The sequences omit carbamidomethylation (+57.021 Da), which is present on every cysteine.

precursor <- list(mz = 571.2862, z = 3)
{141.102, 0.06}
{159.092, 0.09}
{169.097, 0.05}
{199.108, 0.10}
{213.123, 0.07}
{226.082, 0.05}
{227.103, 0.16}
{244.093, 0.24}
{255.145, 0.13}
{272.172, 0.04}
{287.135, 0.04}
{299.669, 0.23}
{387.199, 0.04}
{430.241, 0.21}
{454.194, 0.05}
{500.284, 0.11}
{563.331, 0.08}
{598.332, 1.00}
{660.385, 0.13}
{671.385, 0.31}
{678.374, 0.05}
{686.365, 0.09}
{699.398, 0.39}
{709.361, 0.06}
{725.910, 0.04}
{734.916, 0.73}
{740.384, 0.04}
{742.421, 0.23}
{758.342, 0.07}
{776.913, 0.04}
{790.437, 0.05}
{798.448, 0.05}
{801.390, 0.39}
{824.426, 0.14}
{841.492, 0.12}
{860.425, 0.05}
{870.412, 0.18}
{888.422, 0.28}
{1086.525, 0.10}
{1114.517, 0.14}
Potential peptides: {"TRELWDSPEPASAPR": "99%"}
Molecular formula: C74H114N22O25
Theoretical neutral mass: 1710.8325 Da
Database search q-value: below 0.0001
Source protein: FH1/FH2 domain-containing protein 1 (Fhod1, Q6P9Q4)
Measured neutral mass: 1710.837 Da
Fragment matches:
272.172	y2 +PR
430.241	y4 +SA
598.332	y6 +PA
299.669	y6^2
824.426	y8 +PE
387.199	b3 +TRE
500.284	b4 +L
686.365	b5 +W
801.390	b6 +D
888.422	b7 +S
1114.517	b9 +PE
255.145	y2-NH3
709.361	y7-H2O
870.412	b7-H2O
860.425	a7
1086.525	a9
141.102	int(PA-CO)
169.097	int(PA)
199.108	int(PE-CO)
227.103	int(PE)
159.092	immonium W

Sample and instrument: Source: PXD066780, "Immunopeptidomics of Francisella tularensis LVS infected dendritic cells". MHC-II (I-Ab) complexes were immunoprecipitated with Y-3P antibody, acid-eluted and cleaned by SCX and C18 solid-phase extraction. Bacterial pellets were lysed in SDC and digested with Lys-C/trypsin. Nano-LC C18 reversed phase with positive-mode HCD DDA on a Q Exactive. No protease digestion was performed before the peptides were measured. Instrument used: Q Exactive.